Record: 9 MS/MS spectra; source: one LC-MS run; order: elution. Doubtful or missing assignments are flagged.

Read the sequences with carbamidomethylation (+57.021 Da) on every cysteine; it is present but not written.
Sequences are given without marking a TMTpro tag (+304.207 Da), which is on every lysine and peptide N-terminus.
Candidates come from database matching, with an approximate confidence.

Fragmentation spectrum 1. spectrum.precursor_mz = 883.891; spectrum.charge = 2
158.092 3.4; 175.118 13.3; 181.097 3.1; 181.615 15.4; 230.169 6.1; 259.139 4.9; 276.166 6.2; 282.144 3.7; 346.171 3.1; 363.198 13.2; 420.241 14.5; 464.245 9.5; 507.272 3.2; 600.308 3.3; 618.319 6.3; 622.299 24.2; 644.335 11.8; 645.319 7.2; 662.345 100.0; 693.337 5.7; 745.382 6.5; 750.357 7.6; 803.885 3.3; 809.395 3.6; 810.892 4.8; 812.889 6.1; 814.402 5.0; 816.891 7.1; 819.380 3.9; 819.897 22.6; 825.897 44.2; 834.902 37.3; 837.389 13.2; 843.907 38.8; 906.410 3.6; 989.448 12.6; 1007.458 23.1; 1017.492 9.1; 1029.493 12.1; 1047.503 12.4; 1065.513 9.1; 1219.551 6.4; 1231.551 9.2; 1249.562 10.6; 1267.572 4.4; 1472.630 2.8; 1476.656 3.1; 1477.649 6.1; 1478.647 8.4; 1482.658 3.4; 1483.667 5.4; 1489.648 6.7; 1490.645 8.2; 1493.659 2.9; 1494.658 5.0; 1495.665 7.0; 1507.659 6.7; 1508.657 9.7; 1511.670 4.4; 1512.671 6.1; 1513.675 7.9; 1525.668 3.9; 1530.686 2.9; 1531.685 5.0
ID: DSDAGSST[+79.9663]PTTSTR
Assignment confidence: probable, 95%
Share of listed intensity explained: 50%
Peak annotations: 158.092 y1-NH3 | 175.118 y1 | 259.139 y2-NH3 | 276.166 y2 | 346.171 y3-NH3 | 363.198 y3 | 420.241 b1 | 464.245 y4 | 507.272 b2 | 622.299 b3 | 644.335 y6-H2O | 645.319 y6-NH3 | 662.345 y6 | 693.337 b4 | 745.382 y7-H3PO4 | 750.357 b5 | 809.395 a6 | 819.380 b6-H2O | 834.902 p-H3PO4^2 | 837.389 b6 | 906.410 b7-H2O | 1007.458 b8-H3PO4 | 1047.503 y11-H3PO4 | 1249.562 y13-H3PO4

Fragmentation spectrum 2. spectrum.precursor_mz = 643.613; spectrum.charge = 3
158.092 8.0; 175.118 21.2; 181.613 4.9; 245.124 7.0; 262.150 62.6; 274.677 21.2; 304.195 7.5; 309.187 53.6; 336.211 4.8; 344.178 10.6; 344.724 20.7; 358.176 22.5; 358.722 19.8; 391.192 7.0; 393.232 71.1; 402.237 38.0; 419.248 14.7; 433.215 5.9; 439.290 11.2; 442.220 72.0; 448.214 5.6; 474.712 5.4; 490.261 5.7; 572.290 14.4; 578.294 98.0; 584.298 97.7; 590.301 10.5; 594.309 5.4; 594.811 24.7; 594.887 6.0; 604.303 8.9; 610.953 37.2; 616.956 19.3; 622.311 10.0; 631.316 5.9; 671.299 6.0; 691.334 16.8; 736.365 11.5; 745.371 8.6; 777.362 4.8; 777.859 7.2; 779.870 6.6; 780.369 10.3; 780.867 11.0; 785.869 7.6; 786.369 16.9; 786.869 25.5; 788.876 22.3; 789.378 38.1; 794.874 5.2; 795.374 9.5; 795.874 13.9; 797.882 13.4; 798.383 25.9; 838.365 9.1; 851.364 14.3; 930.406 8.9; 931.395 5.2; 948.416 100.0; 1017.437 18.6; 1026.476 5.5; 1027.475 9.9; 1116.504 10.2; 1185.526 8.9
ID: SRS[+79.9663]VS[+79.9663]PCSNVESR
Assignment confidence: probable, 95%
Share of listed intensity explained: 41%
Peak annotations: 158.092 y1-NH3 | 175.118 y1 | 245.124 y2-NH3 | 262.150 y2 | 274.677 b2^2 | 309.187 b3-H3PO4^2 | 358.176 b3^2 | 358.722 b4-H3PO4^2 | 391.192 y3 | 442.220 b5-H3PO4^2 | 474.712 y8^2 | 490.261 y4 | 604.303 y5 | 610.953 p-H3PO4^3 | 671.299 b9-H3PO4^2 | 691.334 y6 | 851.364 y7 | 930.406 y8-H2O | 931.395 y8-NH3 | 948.416 y8 | 1017.437 y9-H3PO4 | 1116.504 y10-H3PO4

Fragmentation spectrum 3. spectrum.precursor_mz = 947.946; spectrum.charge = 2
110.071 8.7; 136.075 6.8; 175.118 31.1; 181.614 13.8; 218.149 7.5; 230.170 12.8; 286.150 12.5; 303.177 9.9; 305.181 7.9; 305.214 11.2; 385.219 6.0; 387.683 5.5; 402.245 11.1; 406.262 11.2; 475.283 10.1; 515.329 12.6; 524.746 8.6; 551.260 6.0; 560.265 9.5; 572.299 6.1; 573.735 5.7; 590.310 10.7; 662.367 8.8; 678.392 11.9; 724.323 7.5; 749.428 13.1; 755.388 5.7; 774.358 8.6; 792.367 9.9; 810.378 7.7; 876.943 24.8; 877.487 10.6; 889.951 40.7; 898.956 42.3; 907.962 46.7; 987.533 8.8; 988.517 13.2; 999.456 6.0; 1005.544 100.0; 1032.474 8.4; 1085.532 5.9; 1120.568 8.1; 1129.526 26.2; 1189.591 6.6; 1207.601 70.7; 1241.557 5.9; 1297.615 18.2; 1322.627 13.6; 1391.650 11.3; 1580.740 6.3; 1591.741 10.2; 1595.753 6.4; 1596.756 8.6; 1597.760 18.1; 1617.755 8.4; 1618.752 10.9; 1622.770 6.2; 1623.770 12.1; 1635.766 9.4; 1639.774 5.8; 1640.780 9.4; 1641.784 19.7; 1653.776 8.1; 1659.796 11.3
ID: TS[+79.9663]DSDQQAYLVQR
Assignment confidence: secure, 98%
Share of listed intensity explained: 48%
Peak annotations: 136.075 imm. Y | 175.118 y1 | 286.150 y2-NH3 | 303.177 y2 | 305.214 whole tag | 385.219 y3-NH3 | 402.245 y3 | 406.262 b1 | 475.283 b2-H3PO4 | 515.329 y4 | 590.310 b3-H3PO4 | 678.392 y5 | 749.428 y6 | 792.367 b5-H3PO4 | 877.487 y7 | 898.956 p-H3PO4^2 | 988.517 y8-NH3 | 1005.544 y8 | 1120.568 y9 | 1189.591 y10-H2O | 1207.601 y10 | 1322.627 y11 | 1391.650 y12-H3PO4

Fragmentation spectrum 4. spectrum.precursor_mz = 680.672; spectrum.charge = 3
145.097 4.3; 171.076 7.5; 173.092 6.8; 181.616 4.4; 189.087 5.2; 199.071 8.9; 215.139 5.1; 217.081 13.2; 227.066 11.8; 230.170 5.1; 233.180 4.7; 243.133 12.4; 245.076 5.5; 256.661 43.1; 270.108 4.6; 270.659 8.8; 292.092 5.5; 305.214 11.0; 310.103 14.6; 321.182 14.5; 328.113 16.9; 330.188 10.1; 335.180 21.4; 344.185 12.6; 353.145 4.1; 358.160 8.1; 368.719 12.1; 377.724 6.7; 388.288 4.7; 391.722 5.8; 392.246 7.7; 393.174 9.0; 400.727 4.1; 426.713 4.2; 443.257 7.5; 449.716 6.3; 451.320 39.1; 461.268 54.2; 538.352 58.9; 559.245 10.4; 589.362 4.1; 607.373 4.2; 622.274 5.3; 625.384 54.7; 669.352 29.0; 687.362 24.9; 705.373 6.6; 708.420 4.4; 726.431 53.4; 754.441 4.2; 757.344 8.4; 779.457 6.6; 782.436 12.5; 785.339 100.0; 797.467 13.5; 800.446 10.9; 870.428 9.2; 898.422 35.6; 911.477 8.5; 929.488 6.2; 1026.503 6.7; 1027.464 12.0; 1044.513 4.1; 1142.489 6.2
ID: SS[+79.9663]PELEDTATSSK
Assignment confidence: secure, 98%
Share of listed intensity explained: 67%
Peak annotations: 145.097 int(TA-CO) | 171.076 int(TS-H2O) | 173.092 int(TA) | 189.087 int(TS) | 199.071 int(DT-H2O) | 215.139 int(EL-CO) | 217.081 int(DT) | 227.066 int(ED-H2O) | 243.133 int(EL) | 245.076 int(ED) | 305.214 whole tag | 358.160 int(LED) | 392.246 b1 | 451.320 y1 | 461.268 b2-H3PO4 | 538.352 y2 | 559.245 b2 | 607.373 y3-H2O | 625.384 y3 | 687.362 b4-H3PO4 | 708.420 y4-H2O | 726.431 y4 | 757.344 a4 | 779.457 y5-H2O | 785.339 b4 | 797.467 y5 | 800.446 b5-H3PO4 | 870.428 a5 | 898.422 b5 | 929.488 b6-H3PO4 | 1027.464 b6 | 1044.513 b7-H3PO4 | 1142.489 b7

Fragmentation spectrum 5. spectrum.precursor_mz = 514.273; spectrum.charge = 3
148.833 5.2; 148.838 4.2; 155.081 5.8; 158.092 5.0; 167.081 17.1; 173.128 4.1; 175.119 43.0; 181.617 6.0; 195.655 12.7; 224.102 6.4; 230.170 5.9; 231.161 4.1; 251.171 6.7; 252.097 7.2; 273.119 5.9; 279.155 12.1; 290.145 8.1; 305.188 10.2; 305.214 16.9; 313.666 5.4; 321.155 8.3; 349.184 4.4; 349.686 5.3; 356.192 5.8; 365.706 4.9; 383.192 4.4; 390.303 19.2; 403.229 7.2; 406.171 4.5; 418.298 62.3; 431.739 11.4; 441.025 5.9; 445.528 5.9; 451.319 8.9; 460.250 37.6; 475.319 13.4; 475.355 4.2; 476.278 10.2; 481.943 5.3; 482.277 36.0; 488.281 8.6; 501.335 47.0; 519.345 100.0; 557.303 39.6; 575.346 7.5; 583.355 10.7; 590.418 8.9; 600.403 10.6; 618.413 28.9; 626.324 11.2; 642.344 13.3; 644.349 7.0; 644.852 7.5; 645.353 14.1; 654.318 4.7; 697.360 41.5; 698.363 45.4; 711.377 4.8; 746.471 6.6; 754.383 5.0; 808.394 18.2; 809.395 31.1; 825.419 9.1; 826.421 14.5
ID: ITVQAS[+79.9663]PGLDR
Assignment confidence: secure, 99%
Share of listed intensity explained: 57%
Peak annotations: 155.081 int(PG) | 158.092 y1-NH3 | 175.119 y1 | 273.119 y2-NH3 | 279.155 y5^2 | 290.145 y2 | 305.214 whole tag | 313.666 y6-H3PO4^2 | 349.184 y7-H3PO4^2 | 383.192 int(PGLD) | 390.303 a1 | 403.229 y3 | 418.298 b1 | 460.250 y4 | 501.335 b2-H2O | 519.345 b2 | 557.303 y5 | 590.418 a3 | 600.403 b3-H2O | 618.413 b3 | 626.324 y6-H3PO4 | 697.360 y7-H3PO4 | 746.471 b4 | 825.419 y8-H3PO4

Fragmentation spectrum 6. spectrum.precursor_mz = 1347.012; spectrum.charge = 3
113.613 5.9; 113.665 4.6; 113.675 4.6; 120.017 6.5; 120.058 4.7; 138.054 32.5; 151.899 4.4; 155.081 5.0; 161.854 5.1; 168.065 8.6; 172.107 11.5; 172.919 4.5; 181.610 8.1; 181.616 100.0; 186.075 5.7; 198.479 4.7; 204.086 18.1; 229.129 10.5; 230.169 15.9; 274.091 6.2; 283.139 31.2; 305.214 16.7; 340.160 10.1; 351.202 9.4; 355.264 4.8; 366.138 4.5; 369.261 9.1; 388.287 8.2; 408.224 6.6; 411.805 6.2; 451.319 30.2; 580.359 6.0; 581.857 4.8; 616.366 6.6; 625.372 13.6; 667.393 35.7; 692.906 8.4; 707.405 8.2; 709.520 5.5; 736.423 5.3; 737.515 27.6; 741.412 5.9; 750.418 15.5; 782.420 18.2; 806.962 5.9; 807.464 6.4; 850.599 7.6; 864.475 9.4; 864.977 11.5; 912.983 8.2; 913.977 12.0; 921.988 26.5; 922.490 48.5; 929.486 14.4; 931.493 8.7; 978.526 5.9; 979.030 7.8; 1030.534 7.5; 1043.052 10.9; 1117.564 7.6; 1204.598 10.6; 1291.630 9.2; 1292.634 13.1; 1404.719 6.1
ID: KIS[+79.9663]ENSYSLDDLEIGPGQLSSSTFDSEK
Assignment confidence: favoured, 80%
Competing matches: KISENS[+79.9663]YSLDDLEIGPGQLSSSTFDSEK (outside chance, 15%)
Peak annotations, assuming the first: 283.139 int(PGQ) | 305.214 whole tag | 340.160 int(GPGQ) | 369.261 b1^2 | 451.319 y1 | 580.359 y2 | 581.857 b5-H3PO4^2 | 625.372 b6-H3PO4^2 | 667.393 y3 | 709.520 a1 | 737.515 b1 | 750.418 b8-H3PO4^2 | 782.420 y4 | 806.962 b9-H3PO4^2 | 807.464 b9-H3PO4^2 13C | 850.599 b2 | 864.475 b10-H3PO4^2 | 864.977 b10-H3PO4^2 13C | 921.988 b11-H3PO4^2 | 922.490 b11-H3PO4^2 13C | 929.486 y5 | 978.526 b12-H3PO4^2 | 979.030 b12-H3PO4^2 13C | 1030.534 y6 | 1043.052 b13-H3PO4^2 | 1117.564 y7 | 1204.598 y8 | 1291.630 y9 | 1292.634 y9 13C | 1404.719 y10

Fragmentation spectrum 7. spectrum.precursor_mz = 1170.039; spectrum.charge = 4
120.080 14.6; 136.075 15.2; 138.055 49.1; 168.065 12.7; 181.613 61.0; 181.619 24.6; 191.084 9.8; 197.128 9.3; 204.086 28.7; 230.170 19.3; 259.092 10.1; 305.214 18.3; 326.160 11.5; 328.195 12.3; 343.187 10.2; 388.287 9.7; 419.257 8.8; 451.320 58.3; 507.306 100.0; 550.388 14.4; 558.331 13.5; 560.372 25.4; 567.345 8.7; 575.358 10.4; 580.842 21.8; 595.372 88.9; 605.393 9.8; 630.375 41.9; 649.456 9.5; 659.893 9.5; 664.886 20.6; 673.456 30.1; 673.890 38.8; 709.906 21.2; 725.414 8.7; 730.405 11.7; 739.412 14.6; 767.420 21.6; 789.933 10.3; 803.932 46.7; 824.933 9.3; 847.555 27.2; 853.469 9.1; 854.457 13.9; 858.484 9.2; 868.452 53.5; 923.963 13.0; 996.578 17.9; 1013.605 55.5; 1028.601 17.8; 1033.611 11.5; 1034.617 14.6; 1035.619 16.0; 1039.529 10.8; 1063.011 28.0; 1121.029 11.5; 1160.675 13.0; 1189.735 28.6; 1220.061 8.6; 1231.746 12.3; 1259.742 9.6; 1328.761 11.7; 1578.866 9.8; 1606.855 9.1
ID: NRPLLDFVSMEELNDM[+15.9949]DDYDS[+79.9663]EDDNDWRPTVVK
Assignment confidence: probable, 95%
Competing matches: NRPLLDFVSMEELNDM[+15.9949]DDY[+79.9663]DSEDDNDWRPTVVK (outside chance, 5%)
Share of listed intensity explained: 67%
Peak annotations, assuming the first: 120.080 imm. F | 136.075 imm. Y | 259.092 int(EE) | 305.214 whole tag | 328.195 b3-NH3^2 | 343.187 int(WR) | 419.257 b1 | 451.320 y1 | 507.306 b6^2 | 550.388 y2 | 558.331 b2-NH3 | 575.358 b2 | 580.842 b7^2 | 595.372 y7^2 | 630.375 b8^2 | 649.456 y3 | 664.886 b9-H2O^2 | 673.890 b9^2 | 709.906 y9^2 | 730.405 b10-H2O^2 | 739.412 b10^2 | 767.420 y10^2 | 803.932 b11^2 | 824.933 y11^2 | 847.555 y5 | 868.452 b12^2 | 923.963 y13-H3PO4^2 | 996.578 b6-NH3 | 1013.605 b6 | 1039.529 b15^2 | 1063.011 y15-H3PO4^2 | 1160.675 b7 | 1189.735 y7 | 1231.746 a8 | 1259.742 b8 | 1328.761 b9-H2O | 1578.866 a11 | 1606.855 b11

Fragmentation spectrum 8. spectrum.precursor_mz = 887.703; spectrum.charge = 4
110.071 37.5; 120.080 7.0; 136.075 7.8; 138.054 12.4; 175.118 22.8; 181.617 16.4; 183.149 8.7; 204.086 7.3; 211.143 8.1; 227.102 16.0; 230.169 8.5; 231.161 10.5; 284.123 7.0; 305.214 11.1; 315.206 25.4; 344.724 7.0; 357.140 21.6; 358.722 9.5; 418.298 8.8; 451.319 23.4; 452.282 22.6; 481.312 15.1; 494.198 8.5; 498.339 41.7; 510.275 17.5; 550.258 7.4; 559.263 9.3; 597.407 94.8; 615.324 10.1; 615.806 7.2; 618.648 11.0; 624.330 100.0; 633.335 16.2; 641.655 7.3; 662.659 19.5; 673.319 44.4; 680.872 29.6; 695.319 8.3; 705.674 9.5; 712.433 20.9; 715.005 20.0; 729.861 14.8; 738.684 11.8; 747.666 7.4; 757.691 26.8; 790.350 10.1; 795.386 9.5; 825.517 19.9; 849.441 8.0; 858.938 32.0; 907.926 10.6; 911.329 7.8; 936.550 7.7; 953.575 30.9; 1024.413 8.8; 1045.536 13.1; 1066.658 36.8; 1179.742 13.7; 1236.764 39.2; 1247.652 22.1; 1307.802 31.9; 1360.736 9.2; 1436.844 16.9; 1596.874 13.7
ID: RVS[+79.9663]SSSELDLPSGDHCEAGLLQLDVPLLR
Assignment confidence: probable, 90%
Competing matches: RVSS[+79.9663]SSELDLPSGDHCEAGLLQLDVPLLR (outside chance, 10%)
Share of listed intensity explained: 73%
Peak annotations, assuming the first: 110.071 imm. H | 175.118 y1 | 183.149 int(LP-CO) | 211.143 int(LP) | 231.161 b1^2 | 305.214 whole tag | 315.206 b3-H3PO4^2 | 357.140 int(PSGD) | 358.722 b4-H3PO4^2 | 481.312 y4-NH3 | 494.198 int(PSGDH) | 498.339 y4 | 510.275 b7-H3PO4^2 | 550.258 b7-H2O^2 | 559.263 b7^2 | 597.407 y5 | 615.806 b8^2 | 624.330 b9-H3PO4^2 | 673.319 b9^2 | 680.872 b10-H3PO4^2 | 712.433 y6 | 729.861 b10^2 | 747.666 b17^3 | 790.350 b19^3 | 825.517 y7 | 858.938 b14-H3PO4^2 | 907.926 b14^2 | 936.550 y8-NH3 | 953.575 y8 | 1045.536 y19^2 | 1066.658 y9 | 1179.742 y10 | 1236.764 y11 | 1247.652 b9-H3PO4 | 1307.802 y12 | 1360.736 b10-H3PO4 | 1436.844 y13 | 1596.874 y14

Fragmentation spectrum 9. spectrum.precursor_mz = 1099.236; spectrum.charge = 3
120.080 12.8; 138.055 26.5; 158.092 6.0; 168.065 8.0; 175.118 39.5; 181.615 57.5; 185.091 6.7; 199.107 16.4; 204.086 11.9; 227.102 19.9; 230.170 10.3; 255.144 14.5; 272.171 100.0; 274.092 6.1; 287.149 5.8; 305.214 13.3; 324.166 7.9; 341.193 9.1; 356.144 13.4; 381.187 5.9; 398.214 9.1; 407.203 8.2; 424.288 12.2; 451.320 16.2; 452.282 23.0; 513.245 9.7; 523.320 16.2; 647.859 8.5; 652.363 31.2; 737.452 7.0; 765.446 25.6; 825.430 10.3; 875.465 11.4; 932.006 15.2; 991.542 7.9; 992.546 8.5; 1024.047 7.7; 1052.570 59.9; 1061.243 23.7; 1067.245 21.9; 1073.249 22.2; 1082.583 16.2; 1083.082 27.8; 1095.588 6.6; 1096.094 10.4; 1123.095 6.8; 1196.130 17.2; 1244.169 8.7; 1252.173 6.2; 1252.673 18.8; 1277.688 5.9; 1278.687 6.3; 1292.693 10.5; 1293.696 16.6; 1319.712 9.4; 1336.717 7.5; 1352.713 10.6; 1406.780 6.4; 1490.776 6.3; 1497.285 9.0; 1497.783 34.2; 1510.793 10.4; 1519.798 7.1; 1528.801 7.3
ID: FAELPEFRPEEVLPSPTLQSLATS[+79.9663]PR
Assignment confidence: probable, 85%
Competing matches: anything else (outside chance, 15%)
Share of listed intensity explained: 37%
Peak annotations: 120.080 imm. F | 158.092 y1-NH3 | 175.118 y1 | 255.144 y2-NH3 | 272.171 y2 | 305.214 whole tag | 341.193 y3-H3PO4 | 356.144 int(PEE) | 424.288 a1 | 452.282 b1 | 523.320 b2 | 647.859 b8^2 | 652.363 b3 | 737.452 a4 | 765.446 b4 | 825.430 b11^2 | 991.542 b6 | 992.546 b6 13C | 1277.688 b8-NH3 | 1278.687 b8-NH3 13C | 1336.717 y13-H3PO4

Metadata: The biological material was derived from Homo sapiens. The study asks how inhibition of Aurora kinase B with barasertib changes protein phosphorylation in wild-type and Cdh1 mutant RPE1 cells. Conditions were multiplexed with TMT16 labelling, and phosphopeptides were enriched and analysed; both runs hold the pooled labelled mix. Recorded for this sample: strain: RPE1; material: cells; tmt mix: wild type and Cdh1 mutant, barasertib and untreated. Proteins were proteolysed with trypsin. The instrument was Orbitrap Eclipse, and the fragmentation method was HCD.